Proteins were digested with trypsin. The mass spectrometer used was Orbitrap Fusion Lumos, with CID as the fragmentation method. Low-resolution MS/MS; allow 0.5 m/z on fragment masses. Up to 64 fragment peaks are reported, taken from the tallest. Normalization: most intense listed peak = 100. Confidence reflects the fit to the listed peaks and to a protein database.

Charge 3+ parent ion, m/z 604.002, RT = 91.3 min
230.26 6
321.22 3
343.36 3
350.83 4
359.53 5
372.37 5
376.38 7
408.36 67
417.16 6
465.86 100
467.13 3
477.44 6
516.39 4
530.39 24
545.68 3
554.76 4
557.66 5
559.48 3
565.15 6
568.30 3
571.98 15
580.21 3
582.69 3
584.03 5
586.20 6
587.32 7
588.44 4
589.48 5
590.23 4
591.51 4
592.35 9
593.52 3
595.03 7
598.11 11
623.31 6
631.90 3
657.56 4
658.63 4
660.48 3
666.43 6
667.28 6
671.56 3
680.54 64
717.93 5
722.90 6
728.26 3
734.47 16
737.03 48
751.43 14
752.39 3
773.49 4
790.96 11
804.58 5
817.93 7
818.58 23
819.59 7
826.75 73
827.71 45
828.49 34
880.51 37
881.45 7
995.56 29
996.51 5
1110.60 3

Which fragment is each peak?
y5: 751.43
y5(2+): 376.38
y6: 880.51
y7: 995.56
y8: 1110.60
b1: 343.36
b3(2+): 408.36
b4(2+): 465.86
b5(2+): 530.39
b7(2+): 680.54
b8(2+): 737.03
b9(2+): 818.58
y2-NH3: 321.22
y9(2+) or y5-NH3: 734.47
precursor-H2O(3+): 598.11
y5 isotope: 752.39
y6 isotope: 881.45
y7 isotope: 996.51

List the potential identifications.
{"[TMT6plex]-IK[TMT6plex]DDEWNIYR": 0.99}

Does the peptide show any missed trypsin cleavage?
1 missed, following K2.

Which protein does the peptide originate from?
Sorting nexin-29 (SNX29, Q8TEQ0), residues 684 to 693.

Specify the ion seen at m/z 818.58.
Assignment for m/z 818.58: b9(2+), i.e. the first 9 residues (IKDDEWNIY), charge 2+.

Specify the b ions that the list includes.
b1, b3, b4, b5, b7, b8 and b9.